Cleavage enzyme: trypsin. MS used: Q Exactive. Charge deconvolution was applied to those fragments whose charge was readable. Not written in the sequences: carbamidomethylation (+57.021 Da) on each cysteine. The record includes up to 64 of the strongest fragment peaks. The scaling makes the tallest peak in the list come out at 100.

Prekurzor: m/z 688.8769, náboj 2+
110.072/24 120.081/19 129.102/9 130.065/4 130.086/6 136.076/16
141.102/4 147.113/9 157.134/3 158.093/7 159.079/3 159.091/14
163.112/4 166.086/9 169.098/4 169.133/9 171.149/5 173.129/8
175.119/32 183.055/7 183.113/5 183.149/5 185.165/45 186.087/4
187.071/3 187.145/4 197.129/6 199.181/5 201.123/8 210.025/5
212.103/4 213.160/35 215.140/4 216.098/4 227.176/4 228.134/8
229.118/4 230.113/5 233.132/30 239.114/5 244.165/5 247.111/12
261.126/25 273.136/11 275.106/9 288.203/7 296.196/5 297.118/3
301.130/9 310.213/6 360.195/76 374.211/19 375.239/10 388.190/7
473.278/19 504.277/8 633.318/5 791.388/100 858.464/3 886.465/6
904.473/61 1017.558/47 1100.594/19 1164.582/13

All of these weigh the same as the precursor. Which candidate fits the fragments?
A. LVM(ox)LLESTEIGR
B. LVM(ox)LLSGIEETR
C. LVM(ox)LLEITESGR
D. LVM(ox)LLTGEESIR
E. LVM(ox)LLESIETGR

D, namely LVM(ox)LLTGEESIR. Matched b and y ion counts: 8 for A, 8 for B, 8 for C, 12 for D and 8 for E.

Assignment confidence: 0.99
Assigned peaks: y1-NH3 (158.09), internal SI-CO (173.13), y1 (175.12), internal SI-H2O (183.11), a2 (185.17), internal GE (187.07), internal LT-CO (187.15), internal LT-H2O (197.13), internal LL-CO (199.18), internal SI (201.12), b2 (213.16), internal LT (215.14), internal LL (227.18), internal M(ox)L-CO (233.13), internal VM(ox) (247.11), internal M(ox)L (261.13), y2 (288.20), b3-CH4SO (296.20), b3 (360.20), internal M(ox)LL (374.21), y3 (375.24), b4 (473.28), y4 (504.28), y5 (633.32), y7 (791.39), y8-H2O (886.47), y8 (904.47), y9 (1017.56), y10-CH4SO (1100.59), y10 (1164.58)